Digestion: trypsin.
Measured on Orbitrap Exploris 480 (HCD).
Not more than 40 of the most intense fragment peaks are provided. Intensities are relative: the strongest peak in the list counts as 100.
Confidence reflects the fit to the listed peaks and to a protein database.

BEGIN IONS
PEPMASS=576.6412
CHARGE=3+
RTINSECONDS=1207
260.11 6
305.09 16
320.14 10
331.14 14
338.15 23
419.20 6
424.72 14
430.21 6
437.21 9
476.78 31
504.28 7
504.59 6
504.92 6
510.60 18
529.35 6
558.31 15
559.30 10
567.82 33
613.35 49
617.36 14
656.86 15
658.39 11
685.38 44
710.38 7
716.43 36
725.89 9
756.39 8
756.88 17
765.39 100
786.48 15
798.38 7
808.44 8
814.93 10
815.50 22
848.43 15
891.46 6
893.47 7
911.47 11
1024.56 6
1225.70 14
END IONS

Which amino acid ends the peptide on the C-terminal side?
Arginine, symbol R.

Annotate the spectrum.
| m/z | ion |
|---|---|
| 529.35 | y4 |
| 658.39 | y5 +E |
| 786.48 | y6 +K |
| 1225.70 | y10 |
| 613.35 | y10++ |
| 656.86 | y11++ +S |
| 685.38 | y12++ +G |
| 765.39 | y13++ +C(cam) |
| 510.60 | y13+++ |
| 814.93 | y14++ +V |
| 756.39 | y13-H2O++ |
| 756.88 | y13-NH3++ |
| 260.11 | internal VC(cam) |
| 305.09 | internal C(cam)GS |

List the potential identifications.
1. VVC(cam)GSPDQVKEQLLR - 0.99